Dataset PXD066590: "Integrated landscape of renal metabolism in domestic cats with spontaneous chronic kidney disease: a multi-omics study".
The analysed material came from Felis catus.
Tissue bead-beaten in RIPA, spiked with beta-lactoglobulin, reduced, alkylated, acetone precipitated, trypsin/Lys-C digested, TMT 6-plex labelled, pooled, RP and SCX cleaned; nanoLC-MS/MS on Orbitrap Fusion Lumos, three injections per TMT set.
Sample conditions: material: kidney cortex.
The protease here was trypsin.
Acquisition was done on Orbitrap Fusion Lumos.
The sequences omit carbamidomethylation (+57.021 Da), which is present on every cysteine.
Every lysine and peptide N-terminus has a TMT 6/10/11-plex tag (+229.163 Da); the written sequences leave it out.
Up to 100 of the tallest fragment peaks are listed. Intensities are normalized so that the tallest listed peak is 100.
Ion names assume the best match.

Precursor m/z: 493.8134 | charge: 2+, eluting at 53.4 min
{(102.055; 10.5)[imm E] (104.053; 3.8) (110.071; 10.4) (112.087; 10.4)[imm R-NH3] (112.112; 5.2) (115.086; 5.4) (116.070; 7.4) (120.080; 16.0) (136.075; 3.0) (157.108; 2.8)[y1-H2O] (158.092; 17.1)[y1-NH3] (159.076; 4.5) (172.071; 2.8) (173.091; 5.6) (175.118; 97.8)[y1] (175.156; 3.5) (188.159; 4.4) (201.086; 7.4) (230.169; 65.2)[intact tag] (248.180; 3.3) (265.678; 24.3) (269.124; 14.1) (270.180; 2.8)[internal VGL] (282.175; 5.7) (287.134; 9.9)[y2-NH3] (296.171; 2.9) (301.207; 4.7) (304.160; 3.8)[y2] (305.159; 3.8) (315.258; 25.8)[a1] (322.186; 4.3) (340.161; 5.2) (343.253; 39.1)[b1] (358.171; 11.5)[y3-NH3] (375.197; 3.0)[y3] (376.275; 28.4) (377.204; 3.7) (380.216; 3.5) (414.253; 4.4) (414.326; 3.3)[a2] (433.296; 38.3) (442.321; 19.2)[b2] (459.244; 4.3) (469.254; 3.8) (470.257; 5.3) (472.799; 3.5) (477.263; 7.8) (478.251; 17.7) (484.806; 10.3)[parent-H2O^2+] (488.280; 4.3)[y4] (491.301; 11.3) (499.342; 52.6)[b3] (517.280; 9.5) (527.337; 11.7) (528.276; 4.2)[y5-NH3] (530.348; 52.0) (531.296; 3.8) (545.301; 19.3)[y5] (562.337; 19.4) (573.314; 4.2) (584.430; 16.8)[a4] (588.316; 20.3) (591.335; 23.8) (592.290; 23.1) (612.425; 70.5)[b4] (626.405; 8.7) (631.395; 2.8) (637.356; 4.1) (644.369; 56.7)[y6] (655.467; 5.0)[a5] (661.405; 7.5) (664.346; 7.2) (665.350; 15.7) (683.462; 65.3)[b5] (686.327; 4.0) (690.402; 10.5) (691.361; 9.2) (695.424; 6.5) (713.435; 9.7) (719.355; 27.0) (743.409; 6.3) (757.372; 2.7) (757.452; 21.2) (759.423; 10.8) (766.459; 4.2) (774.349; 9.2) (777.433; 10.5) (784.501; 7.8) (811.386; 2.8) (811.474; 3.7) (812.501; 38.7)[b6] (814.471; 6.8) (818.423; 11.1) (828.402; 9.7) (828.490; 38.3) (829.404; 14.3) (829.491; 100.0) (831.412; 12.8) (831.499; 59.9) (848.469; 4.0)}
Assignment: IVGLAER
Reliability: almost certain, 99%
Calculated mass: 985.6123 Da
Precursor error: -0.1 ppm
Backbone bonds with an ion: 6 of 6
Protein: Acyl-CoA dehydrogenase family member 11 (ACAD11, A0ABI8A4X9)
Residues whose order the peaks leave open: none